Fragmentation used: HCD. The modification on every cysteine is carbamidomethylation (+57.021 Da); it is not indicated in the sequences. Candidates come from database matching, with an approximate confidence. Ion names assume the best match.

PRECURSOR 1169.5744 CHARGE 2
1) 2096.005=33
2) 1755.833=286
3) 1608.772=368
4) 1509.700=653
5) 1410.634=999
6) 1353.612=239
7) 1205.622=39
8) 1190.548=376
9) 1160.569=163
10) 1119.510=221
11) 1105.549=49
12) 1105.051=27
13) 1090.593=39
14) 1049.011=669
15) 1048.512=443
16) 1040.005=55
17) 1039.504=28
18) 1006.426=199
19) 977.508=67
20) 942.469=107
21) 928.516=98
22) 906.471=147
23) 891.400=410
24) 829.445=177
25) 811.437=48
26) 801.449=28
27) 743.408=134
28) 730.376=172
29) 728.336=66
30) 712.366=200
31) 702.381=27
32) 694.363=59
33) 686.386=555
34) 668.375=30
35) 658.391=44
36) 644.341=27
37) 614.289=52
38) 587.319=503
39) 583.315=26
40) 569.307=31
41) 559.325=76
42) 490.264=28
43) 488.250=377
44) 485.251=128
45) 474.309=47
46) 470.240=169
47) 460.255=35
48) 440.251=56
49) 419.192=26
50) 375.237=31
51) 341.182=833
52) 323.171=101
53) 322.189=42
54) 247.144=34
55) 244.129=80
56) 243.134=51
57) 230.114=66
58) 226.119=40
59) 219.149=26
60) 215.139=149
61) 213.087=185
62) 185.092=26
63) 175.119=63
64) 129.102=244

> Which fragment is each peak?
175.119: y1, 322.189: y2, 485.251: y3, 614.289: y4, 728.336: y5, 891.400: y6, 1006.426: y7, 1119.510: y8, 1190.548: y9, 1353.612: y10, 1410.634: y11, 1509.700: y12, 1608.772: y13, 1755.833: y14, 942.469: y15++, 2096.005: y17, 1048.512: y17++, 1105.051: y18++, 243.134: b2, 730.376: b6, 829.445: b7, 928.516: b8, 1039.504: y17-H2O++, 1040.005: y17-NH3++, 712.366: b6-H2O, 811.437: b7-H2O, 215.139: a2, 702.381: a6, 801.449: a7, 1160.569: prec-H2O++, 185.092: internal-PD-CO, 213.087: internal-PD, 219.149: internal-FV-CO, 244.129: internal-DK, 247.144: internal-FV, 341.182: internal-PDK, 375.237: internal-KFV, 474.309: internal-KFVV, 488.250: internal-PDKF, 490.264: internal-DKFV, 587.319: internal-PDKFV, 686.386: internal-PDKFVV, 1049.011: y17++ iso1, 1105.549: y18++ iso1

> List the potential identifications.
EIPDKFVVGYALDYNEYFR
Conf.: 0.99

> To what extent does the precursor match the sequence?
Calculated m/z: 1169.5732; error: +1.1 ppm.